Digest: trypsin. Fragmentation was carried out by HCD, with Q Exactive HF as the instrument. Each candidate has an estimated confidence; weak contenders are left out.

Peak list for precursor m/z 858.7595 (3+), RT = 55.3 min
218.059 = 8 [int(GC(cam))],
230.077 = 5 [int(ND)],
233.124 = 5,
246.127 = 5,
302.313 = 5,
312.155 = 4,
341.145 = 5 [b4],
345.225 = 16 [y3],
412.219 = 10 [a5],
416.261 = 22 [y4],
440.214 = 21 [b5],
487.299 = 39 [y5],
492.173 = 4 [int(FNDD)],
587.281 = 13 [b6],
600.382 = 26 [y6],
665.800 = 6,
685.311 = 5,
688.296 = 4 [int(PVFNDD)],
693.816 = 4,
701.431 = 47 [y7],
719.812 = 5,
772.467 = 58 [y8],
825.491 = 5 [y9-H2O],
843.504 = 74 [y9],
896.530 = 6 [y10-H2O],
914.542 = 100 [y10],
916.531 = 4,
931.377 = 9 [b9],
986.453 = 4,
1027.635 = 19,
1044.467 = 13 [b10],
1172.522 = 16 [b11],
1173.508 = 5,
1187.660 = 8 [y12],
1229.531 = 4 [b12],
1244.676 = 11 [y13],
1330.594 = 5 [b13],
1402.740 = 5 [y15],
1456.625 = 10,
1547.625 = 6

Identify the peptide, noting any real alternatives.
DAGPVFNDDIQGTGC(cam)IAAATIAAGLR
Reliability: 99%
Lower-ranked matches: none found

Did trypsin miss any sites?
None.

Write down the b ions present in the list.
b4, b5, b6, b9, b10, b11, b12 and b13.